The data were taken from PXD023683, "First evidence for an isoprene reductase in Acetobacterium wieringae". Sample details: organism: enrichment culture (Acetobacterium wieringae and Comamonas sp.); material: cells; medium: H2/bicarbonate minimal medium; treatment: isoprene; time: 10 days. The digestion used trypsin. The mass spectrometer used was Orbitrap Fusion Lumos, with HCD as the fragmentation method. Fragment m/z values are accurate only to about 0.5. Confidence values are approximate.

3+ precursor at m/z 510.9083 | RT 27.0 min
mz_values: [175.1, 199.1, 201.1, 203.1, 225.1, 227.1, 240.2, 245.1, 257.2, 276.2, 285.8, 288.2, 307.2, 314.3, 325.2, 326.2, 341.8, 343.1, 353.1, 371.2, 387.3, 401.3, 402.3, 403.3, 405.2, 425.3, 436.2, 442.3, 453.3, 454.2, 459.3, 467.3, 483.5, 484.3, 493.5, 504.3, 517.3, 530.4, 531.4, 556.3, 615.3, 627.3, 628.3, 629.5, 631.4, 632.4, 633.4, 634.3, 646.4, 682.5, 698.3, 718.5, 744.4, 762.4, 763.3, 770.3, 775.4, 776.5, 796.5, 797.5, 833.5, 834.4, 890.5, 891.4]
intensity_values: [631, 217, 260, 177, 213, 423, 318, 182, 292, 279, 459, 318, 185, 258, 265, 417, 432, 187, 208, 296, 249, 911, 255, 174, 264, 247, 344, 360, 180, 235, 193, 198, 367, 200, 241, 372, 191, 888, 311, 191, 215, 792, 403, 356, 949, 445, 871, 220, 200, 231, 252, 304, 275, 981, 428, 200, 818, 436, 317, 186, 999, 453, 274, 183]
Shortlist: {"MAAPAAGGAVEEAEEK": "99%"}
PTMs: none
Molecular formula: C63H103N17O25S
Explained intensity: 22%
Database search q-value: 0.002
Peptide ends: one end was not made by the enzyme
Residues whose order the peaks leave open: M1-A2, A3-P4, A6-G8, V10-A13, E15-K16
Identified fragments: 833.5 y(7) | 627.3 b(8) | 175.1 a(2) | 834.4 y(7) M+1 | 442.3 b(5) | 371.2 b(4) | 276.2 y(2) | 405.2 y(3) | 314.3 b(8)²⁺ | 698.3 b(9) | 387.3 y(3)-H2O | 459.3 y(4)-NH3 | 203.1 b(2)